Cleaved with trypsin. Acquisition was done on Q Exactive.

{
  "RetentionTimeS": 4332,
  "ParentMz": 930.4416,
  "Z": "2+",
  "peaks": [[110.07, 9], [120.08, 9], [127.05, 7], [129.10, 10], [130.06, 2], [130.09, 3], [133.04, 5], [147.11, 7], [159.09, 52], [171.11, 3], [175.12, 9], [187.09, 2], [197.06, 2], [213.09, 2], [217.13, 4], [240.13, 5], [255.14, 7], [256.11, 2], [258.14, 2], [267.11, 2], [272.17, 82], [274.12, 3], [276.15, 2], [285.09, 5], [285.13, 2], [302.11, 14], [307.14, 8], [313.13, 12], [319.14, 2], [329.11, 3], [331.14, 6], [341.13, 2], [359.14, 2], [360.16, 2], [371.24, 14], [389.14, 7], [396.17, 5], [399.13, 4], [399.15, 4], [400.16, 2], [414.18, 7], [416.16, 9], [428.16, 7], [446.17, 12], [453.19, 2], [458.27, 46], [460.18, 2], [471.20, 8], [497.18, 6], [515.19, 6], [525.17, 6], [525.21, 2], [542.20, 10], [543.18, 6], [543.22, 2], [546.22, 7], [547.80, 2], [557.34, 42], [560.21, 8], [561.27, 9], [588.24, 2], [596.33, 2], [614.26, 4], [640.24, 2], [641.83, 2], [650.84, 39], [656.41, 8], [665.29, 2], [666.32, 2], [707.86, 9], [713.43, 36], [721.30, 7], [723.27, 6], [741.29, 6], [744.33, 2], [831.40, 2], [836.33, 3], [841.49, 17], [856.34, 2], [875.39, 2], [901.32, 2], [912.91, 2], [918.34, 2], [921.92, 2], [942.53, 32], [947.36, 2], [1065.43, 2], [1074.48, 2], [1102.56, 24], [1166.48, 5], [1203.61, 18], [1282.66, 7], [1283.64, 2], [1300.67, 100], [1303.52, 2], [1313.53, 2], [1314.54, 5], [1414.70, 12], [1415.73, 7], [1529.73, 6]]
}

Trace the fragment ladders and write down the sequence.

The precursor has m/z 930.4416 and charge 2+, which gives a neutral mass of 1858.869 Da.

The y ladder begins at 19.018 (water plus a proton) and is read from the C-terminus:
y1 175.12: +156.10 = R
y2 272.17: +97.05 = P
y3 371.24: +99.07 = V
y4 458.27: +87.03 = S
y5 557.34: +99.07 = V
y6 656.41: +99.07 = V
y7 713.43: +57.02 = G
y8 841.49: +128.06 = Q
y9 942.53: +101.04 = T
y10 1102.56: +160.03 = C(+57.02)
y11 1203.61: +101.05 = T
y12 1300.67: +97.06 = P
y13 1414.70: +114.03 = N
y14 1529.73: +115.03 = D
Last y -> MH+ (whole peptide): 330.15 = a stretch that the mass alone does not identify

b series, read from the N-terminus, starting from a proton (1.007):
b 331.14: +330.13 = a stretch that the mass alone does not identify
b 446.17: +115.03 = D
b 560.21: +114.04 = N
b 918.34: +358.13 = a stretch that the mass alone does not identify
b 1303.52: +385.18 = a stretch that the mass alone does not identify

That gives (330.13 Da)DNPTC[+57.0215]TQGVVSVPR; these steps do not settle the rest.

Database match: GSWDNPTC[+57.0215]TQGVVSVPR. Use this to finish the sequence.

- GSW: calculated 330.133, observed 330.13
The peptide's calculated mass is 1858.863 Da.

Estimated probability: 99%
Fragment ions:
y1	175.12
y2	272.17
y3	371.24
y4	458.27
y5	557.34
y6	656.41
y7	713.43
y8	841.49
y9	942.53
y10	1102.56
y11	1203.61
y12	1300.67
y12^2+	650.84
y13	1414.70
y13^2+	707.86
y14	1529.73
b3	331.14
b4	446.17
b5	560.21
b8	918.34
b12	1303.52
y2-17	255.14
y12-18	1282.66
y12-17	1283.64
y12-18^2+	641.83
b2-18	127.05
b3-18	313.13
b4-18	428.16
b5-18	542.20
b5-17	543.18
b6-17	640.24
b7-17	741.29
b8-17	901.32
p-17^2+	921.92
int SW-18	256.11
int SW	274.12
int WD	302.11
int PTC[+57.0215]-18	341.13
int PTC[+57.0215]	359.14
int SWD	389.14
int WDN	416.16
int PTC[+57.0215]T	460.18
int PTC[+57.0215]TQ	588.24
imm(C(cam))	133.04
imm(W)	159.09